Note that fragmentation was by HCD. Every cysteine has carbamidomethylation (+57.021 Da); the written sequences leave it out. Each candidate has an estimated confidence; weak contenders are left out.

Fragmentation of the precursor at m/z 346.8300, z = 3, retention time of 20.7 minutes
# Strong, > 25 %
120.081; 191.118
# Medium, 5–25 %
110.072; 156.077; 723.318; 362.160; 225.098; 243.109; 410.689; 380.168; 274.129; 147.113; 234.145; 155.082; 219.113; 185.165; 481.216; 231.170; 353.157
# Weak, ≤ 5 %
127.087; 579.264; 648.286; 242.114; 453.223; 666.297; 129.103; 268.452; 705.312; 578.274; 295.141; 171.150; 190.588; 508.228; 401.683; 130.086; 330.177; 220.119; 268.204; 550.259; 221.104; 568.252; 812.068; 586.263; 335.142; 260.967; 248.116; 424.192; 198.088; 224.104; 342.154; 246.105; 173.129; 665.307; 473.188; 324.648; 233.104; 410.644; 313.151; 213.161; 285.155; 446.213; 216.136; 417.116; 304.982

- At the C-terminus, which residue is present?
  Histidine, i.e. H.

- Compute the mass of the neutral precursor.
  The neutral mass is 1037.468 Da, from (m/z − 1.00728) × 3.

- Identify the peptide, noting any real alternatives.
  FAPGSAQHSH
Probability: 99%

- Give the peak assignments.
  y1: 156.077
y2: 243.109
y3: 380.168
y3^2: 190.588
y4: 508.228
y5: 579.264
y6: 666.297
y7: 723.318
y7^2: 362.160
y8^2: 410.689
y8^3: 274.129
b2: 219.113
y2-18: 225.098
y4-17^2: 246.105
y6-18: 648.286
y6-18^2: 324.648
y7-18: 705.312
y7-18^2: 353.157
y8-18^2: 401.683
a2: 191.118
internal PG-28: 127.087
internal PG: 155.082
internal PGS-18: 224.104
internal PGS: 242.114
internal APGS: 313.151
internal SAQH: 424.192
H immonium: 110.072
F immonium: 120.081
b2 iso1: 220.119